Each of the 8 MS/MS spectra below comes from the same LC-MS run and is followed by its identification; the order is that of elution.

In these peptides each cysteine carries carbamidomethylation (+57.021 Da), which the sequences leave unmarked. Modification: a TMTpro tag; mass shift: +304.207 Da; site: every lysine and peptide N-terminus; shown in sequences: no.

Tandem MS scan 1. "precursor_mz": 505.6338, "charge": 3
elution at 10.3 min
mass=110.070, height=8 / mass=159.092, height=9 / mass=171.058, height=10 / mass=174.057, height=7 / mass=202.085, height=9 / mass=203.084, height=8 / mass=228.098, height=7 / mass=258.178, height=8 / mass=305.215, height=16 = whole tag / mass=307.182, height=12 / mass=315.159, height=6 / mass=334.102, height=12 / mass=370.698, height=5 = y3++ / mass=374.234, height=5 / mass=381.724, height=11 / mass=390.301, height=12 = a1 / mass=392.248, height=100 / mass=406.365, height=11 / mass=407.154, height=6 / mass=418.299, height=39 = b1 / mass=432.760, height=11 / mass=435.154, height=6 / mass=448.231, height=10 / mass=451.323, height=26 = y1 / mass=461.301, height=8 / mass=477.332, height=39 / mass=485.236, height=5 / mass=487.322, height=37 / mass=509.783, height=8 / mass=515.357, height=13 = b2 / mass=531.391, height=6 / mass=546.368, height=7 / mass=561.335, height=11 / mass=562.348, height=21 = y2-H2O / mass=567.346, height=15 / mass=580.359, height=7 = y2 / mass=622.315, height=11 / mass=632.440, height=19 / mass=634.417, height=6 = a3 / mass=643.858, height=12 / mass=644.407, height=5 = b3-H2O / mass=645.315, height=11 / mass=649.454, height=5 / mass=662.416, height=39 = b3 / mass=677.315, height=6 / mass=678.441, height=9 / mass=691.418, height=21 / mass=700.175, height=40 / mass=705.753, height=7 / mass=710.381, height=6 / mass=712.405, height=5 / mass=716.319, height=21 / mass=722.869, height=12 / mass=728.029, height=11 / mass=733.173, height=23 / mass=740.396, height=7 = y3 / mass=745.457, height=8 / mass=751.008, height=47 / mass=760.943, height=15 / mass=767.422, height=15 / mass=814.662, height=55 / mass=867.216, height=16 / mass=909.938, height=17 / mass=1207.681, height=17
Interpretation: LPFICEK
Reliability: 0.95
Cleavages seen: 6 of 6
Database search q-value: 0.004
Observed mass: 1513.880 Da

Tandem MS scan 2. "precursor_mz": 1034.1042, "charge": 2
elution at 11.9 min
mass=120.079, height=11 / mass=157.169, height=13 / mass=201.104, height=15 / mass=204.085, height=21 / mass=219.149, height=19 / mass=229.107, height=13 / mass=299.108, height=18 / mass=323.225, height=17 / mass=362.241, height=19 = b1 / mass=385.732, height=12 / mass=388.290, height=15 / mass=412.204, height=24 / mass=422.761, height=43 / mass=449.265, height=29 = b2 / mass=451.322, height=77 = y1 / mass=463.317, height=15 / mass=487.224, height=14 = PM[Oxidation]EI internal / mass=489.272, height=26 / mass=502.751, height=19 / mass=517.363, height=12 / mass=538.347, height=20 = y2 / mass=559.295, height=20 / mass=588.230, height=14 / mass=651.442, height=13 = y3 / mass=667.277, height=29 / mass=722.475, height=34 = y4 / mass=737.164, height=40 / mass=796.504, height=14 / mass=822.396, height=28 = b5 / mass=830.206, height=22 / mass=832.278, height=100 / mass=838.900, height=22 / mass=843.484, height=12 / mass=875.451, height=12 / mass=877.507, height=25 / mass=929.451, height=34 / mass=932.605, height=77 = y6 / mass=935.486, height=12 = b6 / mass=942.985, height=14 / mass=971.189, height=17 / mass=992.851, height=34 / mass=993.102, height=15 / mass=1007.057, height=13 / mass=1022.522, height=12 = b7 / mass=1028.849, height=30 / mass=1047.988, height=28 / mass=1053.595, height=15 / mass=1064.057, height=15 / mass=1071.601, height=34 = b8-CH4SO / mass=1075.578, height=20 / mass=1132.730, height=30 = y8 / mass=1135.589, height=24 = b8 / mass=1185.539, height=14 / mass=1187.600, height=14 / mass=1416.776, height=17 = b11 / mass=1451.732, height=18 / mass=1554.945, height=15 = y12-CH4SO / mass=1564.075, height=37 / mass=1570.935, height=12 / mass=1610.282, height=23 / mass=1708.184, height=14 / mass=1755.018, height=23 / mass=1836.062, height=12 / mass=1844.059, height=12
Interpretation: GSPM[Oxidation]EISLPIALSK
Reliability: 0.99
Cleavages seen: 10 of 13
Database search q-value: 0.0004
Observed mass: 2066.194 Da

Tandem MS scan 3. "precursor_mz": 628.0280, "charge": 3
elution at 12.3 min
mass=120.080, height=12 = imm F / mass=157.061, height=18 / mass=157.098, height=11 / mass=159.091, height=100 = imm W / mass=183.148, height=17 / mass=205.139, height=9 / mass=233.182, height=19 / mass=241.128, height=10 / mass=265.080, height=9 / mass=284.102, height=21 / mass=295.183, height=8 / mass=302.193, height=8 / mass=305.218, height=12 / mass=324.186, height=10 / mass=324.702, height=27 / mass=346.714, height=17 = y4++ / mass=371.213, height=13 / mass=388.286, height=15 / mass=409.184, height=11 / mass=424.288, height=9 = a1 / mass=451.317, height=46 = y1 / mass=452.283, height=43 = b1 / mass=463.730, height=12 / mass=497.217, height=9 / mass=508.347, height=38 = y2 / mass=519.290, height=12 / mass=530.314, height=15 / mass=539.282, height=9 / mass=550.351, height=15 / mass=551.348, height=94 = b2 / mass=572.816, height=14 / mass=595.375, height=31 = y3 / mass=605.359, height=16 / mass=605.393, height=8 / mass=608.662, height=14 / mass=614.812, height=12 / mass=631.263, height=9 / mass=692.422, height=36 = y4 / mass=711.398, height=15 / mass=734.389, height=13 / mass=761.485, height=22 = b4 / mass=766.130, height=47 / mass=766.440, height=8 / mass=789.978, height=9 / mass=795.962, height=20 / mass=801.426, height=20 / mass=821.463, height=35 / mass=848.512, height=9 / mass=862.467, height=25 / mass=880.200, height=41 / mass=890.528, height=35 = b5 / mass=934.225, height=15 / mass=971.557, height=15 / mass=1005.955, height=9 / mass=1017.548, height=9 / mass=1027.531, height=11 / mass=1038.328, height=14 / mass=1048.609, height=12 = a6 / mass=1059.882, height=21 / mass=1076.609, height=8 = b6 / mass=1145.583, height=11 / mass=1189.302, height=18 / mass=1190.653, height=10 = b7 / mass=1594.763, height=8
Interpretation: FVPLEWNPSGK
Reliability: 0.99
Cleavages seen: 9 of 10
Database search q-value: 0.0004
Observed mass: 1881.062 Da

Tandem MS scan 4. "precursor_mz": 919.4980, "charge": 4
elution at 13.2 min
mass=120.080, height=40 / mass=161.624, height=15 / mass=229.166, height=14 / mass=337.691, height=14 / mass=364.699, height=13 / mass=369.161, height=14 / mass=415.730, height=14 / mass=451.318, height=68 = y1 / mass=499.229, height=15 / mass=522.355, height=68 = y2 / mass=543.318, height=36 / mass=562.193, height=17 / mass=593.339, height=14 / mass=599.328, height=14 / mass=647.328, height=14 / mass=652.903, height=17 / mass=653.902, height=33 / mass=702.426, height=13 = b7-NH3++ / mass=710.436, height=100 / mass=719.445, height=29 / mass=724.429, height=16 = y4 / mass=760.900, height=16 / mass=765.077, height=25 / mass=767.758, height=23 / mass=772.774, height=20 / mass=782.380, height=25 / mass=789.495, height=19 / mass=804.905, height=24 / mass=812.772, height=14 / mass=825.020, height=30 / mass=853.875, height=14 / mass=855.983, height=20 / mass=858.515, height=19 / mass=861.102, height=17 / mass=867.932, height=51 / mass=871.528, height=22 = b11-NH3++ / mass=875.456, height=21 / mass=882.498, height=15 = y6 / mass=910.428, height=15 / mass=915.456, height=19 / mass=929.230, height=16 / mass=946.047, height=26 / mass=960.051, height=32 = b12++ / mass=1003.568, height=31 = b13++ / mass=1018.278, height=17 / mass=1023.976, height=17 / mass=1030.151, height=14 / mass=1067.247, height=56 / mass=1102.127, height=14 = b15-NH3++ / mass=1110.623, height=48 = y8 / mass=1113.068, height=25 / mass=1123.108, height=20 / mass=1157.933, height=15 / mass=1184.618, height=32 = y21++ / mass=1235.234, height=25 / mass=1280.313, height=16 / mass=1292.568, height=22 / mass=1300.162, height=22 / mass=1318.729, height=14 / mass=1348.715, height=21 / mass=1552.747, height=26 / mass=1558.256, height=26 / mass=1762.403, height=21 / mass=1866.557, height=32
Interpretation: VLEDNKLPGAICSLTCGGADIGTAMAK
Reliability: 0.90
Cleavages seen: 8 of 26
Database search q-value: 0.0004
Observed mass: 3673.963 Da

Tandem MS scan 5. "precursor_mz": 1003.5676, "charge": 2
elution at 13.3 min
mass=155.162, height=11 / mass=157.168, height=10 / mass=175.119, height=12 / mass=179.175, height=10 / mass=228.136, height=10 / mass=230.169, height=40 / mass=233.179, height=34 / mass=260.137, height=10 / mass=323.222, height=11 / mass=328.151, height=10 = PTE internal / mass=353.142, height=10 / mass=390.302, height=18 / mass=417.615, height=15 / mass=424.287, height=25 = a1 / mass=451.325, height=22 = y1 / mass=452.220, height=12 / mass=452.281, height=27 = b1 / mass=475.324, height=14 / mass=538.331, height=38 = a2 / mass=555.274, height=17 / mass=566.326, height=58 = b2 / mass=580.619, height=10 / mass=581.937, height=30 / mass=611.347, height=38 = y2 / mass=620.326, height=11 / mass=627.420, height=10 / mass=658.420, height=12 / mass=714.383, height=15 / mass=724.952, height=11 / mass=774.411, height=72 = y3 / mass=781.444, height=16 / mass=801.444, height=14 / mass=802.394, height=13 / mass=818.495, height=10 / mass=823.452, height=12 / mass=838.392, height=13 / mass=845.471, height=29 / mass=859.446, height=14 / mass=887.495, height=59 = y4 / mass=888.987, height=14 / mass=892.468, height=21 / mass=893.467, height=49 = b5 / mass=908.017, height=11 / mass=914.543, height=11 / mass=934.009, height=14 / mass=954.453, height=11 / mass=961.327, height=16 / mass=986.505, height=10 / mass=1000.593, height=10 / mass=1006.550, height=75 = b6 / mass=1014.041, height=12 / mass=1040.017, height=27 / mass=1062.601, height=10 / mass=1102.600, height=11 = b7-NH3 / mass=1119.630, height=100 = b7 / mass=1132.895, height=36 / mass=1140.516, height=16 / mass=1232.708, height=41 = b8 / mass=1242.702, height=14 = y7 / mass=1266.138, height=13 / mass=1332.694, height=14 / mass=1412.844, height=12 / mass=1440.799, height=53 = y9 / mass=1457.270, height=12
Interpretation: FNPTELIIYCK
Reliability: 0.99
Cleavages seen: 9 of 10
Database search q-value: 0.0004
Observed mass: 2005.121 Da

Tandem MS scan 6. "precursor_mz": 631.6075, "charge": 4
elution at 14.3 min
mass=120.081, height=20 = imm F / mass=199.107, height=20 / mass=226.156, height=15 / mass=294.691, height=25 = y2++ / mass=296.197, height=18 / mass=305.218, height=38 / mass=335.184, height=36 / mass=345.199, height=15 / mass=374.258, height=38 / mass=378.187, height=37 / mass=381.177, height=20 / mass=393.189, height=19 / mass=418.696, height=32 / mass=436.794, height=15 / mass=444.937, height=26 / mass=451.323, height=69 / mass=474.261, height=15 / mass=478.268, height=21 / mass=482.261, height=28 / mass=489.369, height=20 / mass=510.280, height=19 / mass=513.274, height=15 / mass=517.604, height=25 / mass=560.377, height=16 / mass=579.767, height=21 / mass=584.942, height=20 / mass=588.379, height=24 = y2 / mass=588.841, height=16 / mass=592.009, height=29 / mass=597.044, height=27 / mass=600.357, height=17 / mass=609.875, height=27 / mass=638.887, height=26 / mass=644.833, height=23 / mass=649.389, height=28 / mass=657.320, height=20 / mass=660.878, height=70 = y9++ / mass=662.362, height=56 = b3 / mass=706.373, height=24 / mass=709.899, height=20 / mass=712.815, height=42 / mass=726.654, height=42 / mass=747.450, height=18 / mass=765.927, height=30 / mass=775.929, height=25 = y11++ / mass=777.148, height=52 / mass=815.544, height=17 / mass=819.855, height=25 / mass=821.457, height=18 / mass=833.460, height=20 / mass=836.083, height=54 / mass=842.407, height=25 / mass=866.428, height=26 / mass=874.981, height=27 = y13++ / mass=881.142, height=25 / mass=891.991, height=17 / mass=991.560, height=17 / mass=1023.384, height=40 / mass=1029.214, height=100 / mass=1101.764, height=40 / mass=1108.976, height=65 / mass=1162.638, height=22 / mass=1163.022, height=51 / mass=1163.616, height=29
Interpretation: IEDLPTMVTLGNSFLHK
Reliability: 0.90
Cleavages seen: 5 of 16
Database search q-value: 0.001
Observed mass: 2522.401 Da

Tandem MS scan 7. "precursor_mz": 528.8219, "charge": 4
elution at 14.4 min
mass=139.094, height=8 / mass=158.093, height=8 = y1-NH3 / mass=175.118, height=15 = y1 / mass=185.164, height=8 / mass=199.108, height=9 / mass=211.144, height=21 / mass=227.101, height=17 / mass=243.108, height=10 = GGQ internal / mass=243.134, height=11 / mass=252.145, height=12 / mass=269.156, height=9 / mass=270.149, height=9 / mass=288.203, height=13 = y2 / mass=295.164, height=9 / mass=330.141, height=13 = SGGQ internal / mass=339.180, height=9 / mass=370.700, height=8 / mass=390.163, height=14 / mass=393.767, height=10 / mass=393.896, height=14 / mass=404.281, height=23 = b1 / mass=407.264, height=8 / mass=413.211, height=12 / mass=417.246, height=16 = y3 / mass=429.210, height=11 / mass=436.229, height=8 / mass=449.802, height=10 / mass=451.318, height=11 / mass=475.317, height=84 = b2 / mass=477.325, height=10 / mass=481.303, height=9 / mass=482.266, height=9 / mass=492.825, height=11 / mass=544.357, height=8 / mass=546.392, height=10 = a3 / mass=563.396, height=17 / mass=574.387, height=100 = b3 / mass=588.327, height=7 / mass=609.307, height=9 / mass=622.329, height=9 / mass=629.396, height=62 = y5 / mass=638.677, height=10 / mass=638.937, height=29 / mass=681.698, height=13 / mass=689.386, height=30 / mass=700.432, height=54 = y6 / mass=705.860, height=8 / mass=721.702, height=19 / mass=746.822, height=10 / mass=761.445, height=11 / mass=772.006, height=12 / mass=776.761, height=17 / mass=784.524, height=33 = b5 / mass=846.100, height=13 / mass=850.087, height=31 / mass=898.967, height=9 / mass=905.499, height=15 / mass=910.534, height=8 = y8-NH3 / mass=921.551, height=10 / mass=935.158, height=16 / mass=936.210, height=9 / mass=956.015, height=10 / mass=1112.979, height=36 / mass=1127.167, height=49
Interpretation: VAVPLLSSGGQVAVLELR
Reliability: 0.99
Cleavages seen: 9 of 17
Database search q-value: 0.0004
Observed mass: 2111.258 Da

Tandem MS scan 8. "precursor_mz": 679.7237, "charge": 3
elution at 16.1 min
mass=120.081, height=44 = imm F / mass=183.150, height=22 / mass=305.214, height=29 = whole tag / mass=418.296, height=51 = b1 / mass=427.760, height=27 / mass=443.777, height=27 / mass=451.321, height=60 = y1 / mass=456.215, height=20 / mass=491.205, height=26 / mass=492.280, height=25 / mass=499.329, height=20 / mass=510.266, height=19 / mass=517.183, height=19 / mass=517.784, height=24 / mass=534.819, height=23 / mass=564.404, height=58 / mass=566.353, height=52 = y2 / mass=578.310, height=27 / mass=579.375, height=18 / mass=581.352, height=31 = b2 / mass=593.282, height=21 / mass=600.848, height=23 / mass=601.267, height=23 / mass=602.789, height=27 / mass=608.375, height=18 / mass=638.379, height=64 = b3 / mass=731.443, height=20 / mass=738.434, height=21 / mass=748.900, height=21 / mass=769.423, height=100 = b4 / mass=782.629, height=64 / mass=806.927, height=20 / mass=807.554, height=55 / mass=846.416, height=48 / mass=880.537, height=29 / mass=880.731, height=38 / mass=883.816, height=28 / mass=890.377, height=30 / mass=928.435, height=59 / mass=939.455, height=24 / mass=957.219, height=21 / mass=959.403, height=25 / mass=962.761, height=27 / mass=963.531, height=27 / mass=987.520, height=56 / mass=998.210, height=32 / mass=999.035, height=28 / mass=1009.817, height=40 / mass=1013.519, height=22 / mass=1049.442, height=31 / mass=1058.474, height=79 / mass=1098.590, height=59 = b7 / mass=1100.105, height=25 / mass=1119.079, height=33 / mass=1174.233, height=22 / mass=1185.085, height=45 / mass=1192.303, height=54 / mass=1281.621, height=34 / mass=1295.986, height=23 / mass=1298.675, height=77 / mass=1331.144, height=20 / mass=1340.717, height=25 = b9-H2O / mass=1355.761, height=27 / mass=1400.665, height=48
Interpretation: LYGMITDLFIDK
Reliability: 0.99
Cleavages seen: 7 of 11
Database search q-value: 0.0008
Observed mass: 2036.149 Da

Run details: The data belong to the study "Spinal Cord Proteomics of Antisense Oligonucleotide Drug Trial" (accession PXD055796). Sample source (organism): Homo sapiens. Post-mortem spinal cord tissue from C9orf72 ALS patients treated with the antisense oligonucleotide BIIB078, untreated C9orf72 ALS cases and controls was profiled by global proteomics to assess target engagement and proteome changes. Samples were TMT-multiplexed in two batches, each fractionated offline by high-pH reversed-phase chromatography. Recorded for this sample: run type: fraction series; material: spinal cord tissue; extract: high-pH reversed-phase peptide fraction; fraction: 28. Proteins were subjected to digestion with trypsin. For these measurements the instrument was Orbitrap Astral and fragmentation was done by HCD.